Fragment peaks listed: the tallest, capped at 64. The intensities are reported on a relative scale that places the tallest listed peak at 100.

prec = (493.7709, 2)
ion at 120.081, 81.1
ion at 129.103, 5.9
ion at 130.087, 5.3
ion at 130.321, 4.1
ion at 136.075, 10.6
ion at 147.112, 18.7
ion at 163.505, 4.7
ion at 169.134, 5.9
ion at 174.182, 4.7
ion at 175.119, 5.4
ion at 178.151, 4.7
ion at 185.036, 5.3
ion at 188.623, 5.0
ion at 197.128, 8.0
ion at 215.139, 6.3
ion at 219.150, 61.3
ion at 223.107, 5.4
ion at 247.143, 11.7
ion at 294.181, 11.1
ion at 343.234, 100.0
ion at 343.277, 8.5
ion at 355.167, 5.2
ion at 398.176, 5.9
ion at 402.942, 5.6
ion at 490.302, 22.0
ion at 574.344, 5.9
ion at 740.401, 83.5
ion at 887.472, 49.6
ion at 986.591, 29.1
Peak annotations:
147.112: y1
343.234: y3
490.302: y4
740.401: y6
887.472: y7
247.143: b2
129.103: y1-H2O
130.087: y1-NH3
219.150: a2
169.134: PV-CO internal
197.128: PV internal
120.081: imm(F)
136.075: imm(Y)
Putative peptide: VFSYFPVK
Est. probability: 0.99
Next best: none found
Modified residues: none
Calculated monoisotopic mass: 985.5273 Da
Precursor error: -0.1 ppm
Bonds covered: 5 of 7
Protein match: glutathione transferase (LOC113497263, A0A7E5VWQ0)
Protein positions: 5-12
Taxon: Trichoplusia ni
Measured neutral mass: 985.527 Da

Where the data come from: Organisms in this study: Spodoptera frugiperda and Trichoplusia ni. The sample: strain: High Five; material: cells; extract: tryptic peptides, high pH reversed-phase prefractionated; method: MaxQuant Andromeda peak list, HCD FTMS. The protease used was trypsin. Fragment m/z values are singly charged equivalents where a charge could be assigned, and as recorded otherwise.